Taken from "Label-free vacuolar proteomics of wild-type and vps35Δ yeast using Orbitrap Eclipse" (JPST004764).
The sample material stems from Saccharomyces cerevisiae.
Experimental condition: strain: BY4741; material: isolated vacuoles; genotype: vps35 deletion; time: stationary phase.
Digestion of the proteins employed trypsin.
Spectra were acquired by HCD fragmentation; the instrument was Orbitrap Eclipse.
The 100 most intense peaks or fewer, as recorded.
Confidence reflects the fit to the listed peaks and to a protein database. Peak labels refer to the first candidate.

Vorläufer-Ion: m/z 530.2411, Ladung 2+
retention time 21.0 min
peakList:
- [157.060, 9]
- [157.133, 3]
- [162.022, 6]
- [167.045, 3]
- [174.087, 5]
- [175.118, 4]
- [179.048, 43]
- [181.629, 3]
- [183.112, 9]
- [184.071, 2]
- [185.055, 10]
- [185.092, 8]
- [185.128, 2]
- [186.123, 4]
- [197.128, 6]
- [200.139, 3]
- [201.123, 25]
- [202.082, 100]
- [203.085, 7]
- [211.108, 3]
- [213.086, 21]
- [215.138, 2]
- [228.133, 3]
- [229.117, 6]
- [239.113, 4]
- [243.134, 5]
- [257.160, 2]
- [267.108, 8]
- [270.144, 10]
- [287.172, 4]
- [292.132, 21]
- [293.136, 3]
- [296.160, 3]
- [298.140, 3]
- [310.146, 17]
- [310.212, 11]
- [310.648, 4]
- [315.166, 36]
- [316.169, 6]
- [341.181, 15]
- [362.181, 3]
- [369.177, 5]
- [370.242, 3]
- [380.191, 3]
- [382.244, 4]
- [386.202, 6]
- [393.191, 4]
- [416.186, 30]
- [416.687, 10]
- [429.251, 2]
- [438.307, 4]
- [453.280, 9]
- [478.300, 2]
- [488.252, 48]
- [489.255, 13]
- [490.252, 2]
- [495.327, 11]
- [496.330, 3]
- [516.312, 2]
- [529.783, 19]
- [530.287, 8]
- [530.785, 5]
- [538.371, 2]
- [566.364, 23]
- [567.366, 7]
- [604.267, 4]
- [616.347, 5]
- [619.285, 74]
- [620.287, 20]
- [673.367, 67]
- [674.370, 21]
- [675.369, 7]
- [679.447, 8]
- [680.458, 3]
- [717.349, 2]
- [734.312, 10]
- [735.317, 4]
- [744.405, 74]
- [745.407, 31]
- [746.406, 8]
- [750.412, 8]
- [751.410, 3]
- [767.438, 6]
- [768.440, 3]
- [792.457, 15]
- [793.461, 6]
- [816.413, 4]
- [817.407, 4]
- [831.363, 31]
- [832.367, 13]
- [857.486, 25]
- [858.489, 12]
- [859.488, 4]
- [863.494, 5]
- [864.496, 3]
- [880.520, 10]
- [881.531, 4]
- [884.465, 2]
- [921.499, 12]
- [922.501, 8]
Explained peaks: 619.285: y5 | 831.363: y7 | 416.186: y7^2 | 201.123: a2 | 620.287: y5 isotope | 310.146: y5^2 | 832.367: y7 isotope | 734.312: y6 | 416.687: y7^2 isotope | 229.117: b2 | 310.648: y5^2 isotope | 735.317: y6 isotope | 175.118: y1 | 393.191: y3 | 211.108: b2-H2O
Assignment: EVPDPESMR (secure, 99%)
Modifications: none | Formula: C43H70N12O17S | Monoisotopic mass: 1058.4703 Da | Error: -2.5 ppm | Intensity explained: 21% | Backbone bonds with an ion: 5 of 8 | Protein: E3 ubiquitin-protein ligase PEP5 (PEP5, P12868) | Residues: 426-434 | Organism: Saccharomyces cerevisiae | Observed mass: 1058.468 Da
Probable second peptide in the scan: HEIYLVER (2+, m/z 529.78): 267.108: b2 | 380.191: b3 | 516.312: y4 | 792.457: y6 | 921.499: y7